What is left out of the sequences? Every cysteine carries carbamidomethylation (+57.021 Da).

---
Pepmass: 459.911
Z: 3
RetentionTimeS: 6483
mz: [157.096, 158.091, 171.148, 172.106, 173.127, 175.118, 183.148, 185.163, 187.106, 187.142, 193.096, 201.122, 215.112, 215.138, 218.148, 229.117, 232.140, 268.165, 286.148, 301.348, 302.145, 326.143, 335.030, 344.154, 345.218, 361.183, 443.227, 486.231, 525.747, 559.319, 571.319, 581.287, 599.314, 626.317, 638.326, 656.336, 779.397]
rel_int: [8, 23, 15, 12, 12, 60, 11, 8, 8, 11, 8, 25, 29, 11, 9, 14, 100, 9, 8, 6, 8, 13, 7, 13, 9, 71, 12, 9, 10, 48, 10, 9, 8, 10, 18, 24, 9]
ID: SPFGPLGYVVEGR [0.99]
Chemical formula: C64H96N16O18
Theoretical neutral mass: 1376.7089 Da
Matched intensity: 72%
Bond coverage: 7 of 12
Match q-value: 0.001
Taxon: Cupriavidus metallidurans
Precursor neutral mass: 1376.711 Da
Residues the ladder does not order: S1-P5
Marked peaks: a2 at 157.096; y1-NH3 at 158.091; y1 at 175.118; VE-CO internal at 201.122; y2-NH3 at 215.112; VE internal at 229.117; y2 at 232.140; GPL internal at 268.165; y3-NH3 at 344.154; y3 at 361.183; y4-NH3 at 443.227; b5 at 486.231; y5 at 559.319; a6 at 571.319; b6 at 599.314; b7-H2O at 638.326; b7 at 656.336; y7 at 779.397

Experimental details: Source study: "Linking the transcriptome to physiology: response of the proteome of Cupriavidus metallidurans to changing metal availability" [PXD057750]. Source organism: Cupriavidus metallidurans CH34. Experimental condition: medium: Tris-buffered mineral salt medium with sodium gluconate. The enzyme used for digestion was trypsin. MS2 spectra: HCD, acquired on Orbitrap Exploris 480.